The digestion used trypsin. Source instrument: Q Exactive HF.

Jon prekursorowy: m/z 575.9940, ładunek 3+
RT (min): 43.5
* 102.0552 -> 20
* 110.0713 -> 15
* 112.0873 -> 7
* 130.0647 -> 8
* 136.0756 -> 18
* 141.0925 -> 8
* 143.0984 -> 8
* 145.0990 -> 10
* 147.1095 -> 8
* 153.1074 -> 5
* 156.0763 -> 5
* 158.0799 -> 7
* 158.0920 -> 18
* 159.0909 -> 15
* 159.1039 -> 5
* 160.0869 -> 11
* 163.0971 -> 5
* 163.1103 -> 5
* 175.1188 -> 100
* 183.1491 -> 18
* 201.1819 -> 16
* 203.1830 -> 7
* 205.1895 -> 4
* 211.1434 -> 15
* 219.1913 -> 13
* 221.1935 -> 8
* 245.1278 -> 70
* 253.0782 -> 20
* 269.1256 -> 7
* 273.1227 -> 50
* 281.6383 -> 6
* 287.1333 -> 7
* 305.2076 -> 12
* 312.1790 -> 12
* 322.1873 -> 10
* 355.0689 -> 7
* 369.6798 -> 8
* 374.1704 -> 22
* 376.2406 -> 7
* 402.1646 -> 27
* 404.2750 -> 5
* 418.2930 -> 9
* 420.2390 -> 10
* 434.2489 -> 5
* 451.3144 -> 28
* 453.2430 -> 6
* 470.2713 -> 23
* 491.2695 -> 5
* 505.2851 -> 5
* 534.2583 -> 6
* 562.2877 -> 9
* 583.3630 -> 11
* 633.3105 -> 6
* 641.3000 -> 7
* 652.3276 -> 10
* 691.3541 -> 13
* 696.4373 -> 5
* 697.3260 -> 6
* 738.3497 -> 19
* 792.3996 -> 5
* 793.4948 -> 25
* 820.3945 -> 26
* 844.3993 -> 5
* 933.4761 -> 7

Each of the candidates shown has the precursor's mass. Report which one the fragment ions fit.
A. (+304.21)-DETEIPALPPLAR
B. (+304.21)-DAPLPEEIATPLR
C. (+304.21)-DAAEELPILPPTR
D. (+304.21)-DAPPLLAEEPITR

Select C ((+304.21)-DAAEELPILPPTR). Match counts for b and y ions: 2 for A, 3 for B, 10 for C and 3 for D.

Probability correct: 99%
Fragment annotation:
* 102.0552 = E immonium
* 112.0873 = R-NH3 immonium
* 158.0920 = y1-NH3
* 175.1188 = y1
* 420.2390 = b1
* 453.2430 = y4-NH3
* 470.2713 = y4
* 491.2695 = b2
* 583.3630 = y5
* 691.3541 = b4
* 696.4373 = y6
* 792.3996 = a5
* 793.4948 = y7
* 820.3945 = b5
* 933.4761 = b6